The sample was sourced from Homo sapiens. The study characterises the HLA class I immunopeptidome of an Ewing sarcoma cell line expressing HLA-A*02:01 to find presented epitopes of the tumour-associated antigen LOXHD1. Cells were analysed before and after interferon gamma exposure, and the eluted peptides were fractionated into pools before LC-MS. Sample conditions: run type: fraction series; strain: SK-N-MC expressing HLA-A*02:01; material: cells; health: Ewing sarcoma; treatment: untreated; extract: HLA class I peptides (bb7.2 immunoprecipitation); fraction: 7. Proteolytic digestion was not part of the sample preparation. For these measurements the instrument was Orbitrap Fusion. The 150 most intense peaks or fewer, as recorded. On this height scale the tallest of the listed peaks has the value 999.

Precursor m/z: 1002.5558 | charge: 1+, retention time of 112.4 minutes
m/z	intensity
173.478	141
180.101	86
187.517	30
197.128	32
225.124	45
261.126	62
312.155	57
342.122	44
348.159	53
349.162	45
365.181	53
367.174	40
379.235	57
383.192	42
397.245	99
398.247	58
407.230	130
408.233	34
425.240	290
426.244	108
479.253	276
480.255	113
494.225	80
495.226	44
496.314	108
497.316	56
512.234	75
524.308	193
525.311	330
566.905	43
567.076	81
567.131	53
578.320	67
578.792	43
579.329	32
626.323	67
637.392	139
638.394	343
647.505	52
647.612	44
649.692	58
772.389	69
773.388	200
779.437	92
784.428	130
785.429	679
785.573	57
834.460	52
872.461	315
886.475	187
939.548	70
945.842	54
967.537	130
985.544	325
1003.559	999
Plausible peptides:
* [Gln->pyro-Glu]-QLSLVLM[Oxidation]SL	99%
PTMs: cyclisation to pyroglutamate on the N-terminus and oxidation on M7 | Elemental formula: C45H79N9O14S | Mass error: +1.8 ppm | Intensity explained: 28% | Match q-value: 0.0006 | Protein match: Small integral membrane protein 30 (SMIM30, A4D0T7) | Observed mass: 1001.549 Da | Residues whose order the peaks leave open: Q1-L2, S8-L9
What each peak is: 197.128 = a2; 225.124 = b2; 312.155 = b3; 348.159 = y3-H2O; 397.245 = a4; 398.247 = a4+i; 407.230 = b4-H2O; 408.233 = b4-H2O+i; 425.240 = b4; 426.244 = b4+i; 479.253 = y4; 480.255 = y4+i; 496.314 = a5; 497.316 = a5+i; 524.308 = b5; 578.320 = y5; 637.392 = b6; 784.428 = b7